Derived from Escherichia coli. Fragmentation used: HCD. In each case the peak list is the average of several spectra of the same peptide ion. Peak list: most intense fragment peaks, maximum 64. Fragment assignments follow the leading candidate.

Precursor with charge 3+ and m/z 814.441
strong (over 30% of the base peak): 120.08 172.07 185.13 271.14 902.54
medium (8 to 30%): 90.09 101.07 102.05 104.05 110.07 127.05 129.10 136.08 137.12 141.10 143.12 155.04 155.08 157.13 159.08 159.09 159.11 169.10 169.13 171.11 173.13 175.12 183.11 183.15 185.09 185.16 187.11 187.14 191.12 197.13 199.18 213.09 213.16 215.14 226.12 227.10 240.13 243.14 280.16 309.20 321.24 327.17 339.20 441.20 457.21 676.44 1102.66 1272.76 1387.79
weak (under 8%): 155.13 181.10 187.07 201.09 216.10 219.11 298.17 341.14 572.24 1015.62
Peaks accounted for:
- 102.05: Imm-E
- 104.05: Imm-M
- 155.04: b(2)-NH3
- 172.07: b(2)
- 185.13: y(1)
- 243.14: a(3)
- 271.14: b(3)
- 280.16: int. SLP-H2O
- 298.17: int. SLP
- 321.24: y(2)
- 441.20: int. DPLD
- 457.21: int. PLDM
- 676.44: y(5)
- 902.54: y(7)
- 1015.62: y(8)
- 1102.66: y(9)
- 1272.76: y(11)
- 1387.79: y(12)
Sequence: GNVIDPLDMVDGISLPELLEK[Label:13C(6)15N(2)]R[Label:13C(6)15N(4)] (confidence 90%)
Mods: a heavy SILAC label on K21 and a heavy SILAC label on R22
Chemical formula: C94[13C]12H179N21[15N]6O35S
Cleavages seen: 10 of 21
From protein: Valine--tRNA ligase (valS, P07118)
Residues: 560-581
Organism: Escherichia coli
Order taken from the database: G1-N2, I4-V10, G12-I13, P16-E17, L18-E20